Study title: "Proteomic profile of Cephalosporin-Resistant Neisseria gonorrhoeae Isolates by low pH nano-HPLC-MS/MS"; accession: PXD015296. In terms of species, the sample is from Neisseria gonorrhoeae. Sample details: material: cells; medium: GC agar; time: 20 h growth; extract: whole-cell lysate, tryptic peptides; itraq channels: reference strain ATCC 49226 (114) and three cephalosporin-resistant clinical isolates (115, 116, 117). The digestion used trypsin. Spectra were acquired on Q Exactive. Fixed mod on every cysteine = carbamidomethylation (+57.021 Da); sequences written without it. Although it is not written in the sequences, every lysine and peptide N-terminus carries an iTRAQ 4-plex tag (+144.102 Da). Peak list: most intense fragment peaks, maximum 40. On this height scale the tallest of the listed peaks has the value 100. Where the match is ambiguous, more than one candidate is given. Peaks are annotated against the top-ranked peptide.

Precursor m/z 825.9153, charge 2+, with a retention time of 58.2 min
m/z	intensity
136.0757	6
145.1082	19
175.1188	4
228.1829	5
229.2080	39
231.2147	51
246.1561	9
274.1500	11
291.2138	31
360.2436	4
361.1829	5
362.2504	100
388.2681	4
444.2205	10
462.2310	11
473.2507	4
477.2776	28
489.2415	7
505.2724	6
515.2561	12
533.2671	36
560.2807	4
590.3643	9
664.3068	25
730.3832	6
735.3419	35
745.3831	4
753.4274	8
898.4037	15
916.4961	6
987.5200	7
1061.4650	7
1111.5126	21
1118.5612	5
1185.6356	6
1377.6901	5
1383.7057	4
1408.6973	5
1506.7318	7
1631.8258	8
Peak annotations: 362.25 is y2, 533.27 is b4, 735.34 is b6, 291.21 is y1, 477.28 is y3, 664.31 is b5, 145.11 is tag ion, 898.40 is b7, 515.26 is b4-H2O, 274.15 is b1, 462.23 is b3, 444.22 is b3-H2O, 590.36 is y4, 246.16 is a1, 753.43 is y5, 987.52 is y7, 1061.47 is b8, 136.08 is Y immonium, 505.27 is a4, 916.50 is y6, 1118.56 is y8, 361.18 is b2, 1377.69 is y11
Ranked matches:
#1 ESTAMAYYLDAK: high, 99%
Formula: C68[13C]6H115N15[15N]2O23S | Calculated mass: 1649.8214 Da | Error: -3.3 ppm | Share of listed intensity explained: 69% | Bonds covered: 11 of 11 | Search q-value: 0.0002 | Neutral mass: 1649.816 Da | Order not fixed by the main ion series: none